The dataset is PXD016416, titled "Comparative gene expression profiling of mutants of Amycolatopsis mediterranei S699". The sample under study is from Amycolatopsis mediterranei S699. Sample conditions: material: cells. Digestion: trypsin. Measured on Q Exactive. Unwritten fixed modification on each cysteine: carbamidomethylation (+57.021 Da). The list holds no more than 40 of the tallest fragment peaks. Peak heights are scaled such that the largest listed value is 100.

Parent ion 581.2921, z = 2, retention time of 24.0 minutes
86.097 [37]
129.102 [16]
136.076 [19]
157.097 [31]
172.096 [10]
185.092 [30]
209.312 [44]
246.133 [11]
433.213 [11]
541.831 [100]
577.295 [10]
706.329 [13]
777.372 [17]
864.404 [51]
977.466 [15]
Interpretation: SPLSAEGSSAQK
Estimated confidence: good, 90%
PTMs: none
Calculated monoisotopic mass: 1160.5673 Da
Precursor error: +2.0 ppm
Explained intensity: 49%
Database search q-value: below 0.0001
Protein: Phosphate-binding protein (RAM_46195, A0A9R0P7J7)
Position in protein: 55-66
Residues whose order the peaks leave open: S1-P2, G7-K12
Fragment assignments:
- 86.10: immonium L/I
- 129.10: y1-H2O+
- 157.10: a2+
- 185.09: b2+
- 577.30: y6+
- 706.33: y7+
- 777.37: y8+
- 864.40: y9+